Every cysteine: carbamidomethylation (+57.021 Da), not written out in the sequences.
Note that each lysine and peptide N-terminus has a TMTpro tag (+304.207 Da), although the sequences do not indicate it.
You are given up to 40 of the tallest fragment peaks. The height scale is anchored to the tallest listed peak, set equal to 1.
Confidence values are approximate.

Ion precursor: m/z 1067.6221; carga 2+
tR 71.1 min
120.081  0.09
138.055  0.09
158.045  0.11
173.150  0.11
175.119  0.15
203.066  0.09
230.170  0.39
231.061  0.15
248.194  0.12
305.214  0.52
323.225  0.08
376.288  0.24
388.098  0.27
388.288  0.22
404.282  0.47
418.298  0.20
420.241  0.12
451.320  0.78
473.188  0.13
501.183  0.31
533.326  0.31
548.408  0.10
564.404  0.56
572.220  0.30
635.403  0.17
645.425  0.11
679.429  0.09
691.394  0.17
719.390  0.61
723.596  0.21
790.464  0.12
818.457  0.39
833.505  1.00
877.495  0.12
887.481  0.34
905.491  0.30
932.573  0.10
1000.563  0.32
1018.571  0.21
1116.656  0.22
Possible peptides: {"VEGEVSLPSVPGDLK": 0.90}
Monoisotopic mass: 2133.2178 Da | Precursor error: +5.5 ppm | Bonds covered: 11 of 14 | Organism: Rattus norvegicus | Measured neutral mass: 2133.230 Da | Stretches of unproven order: G3-E4, P8-S9, P11-G12
Explained peaks: y1+ (451.32); y2+ (564.40); y3+ (679.43); y5+ (833.51); y6+ (932.57); y8+ (1116.66); b1+ (404.28); b2+ (533.33); b4+ (719.39); b5+ (818.46); b6+ (905.49); b7+ (1018.57); b6-H2O+ (887.48); b7-H2O+ (1000.56); a1+ (376.29); a4+ (691.39); a5+ (790.46); a6+ (877.50); cleaved tag (305.21)

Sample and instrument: The sample was sourced from Rattus norvegicus. The sample: material: whole brain. Peptides were produced with trypsin as the protease. MS/MS on Orbitrap Fusion, fragmentation by HCD.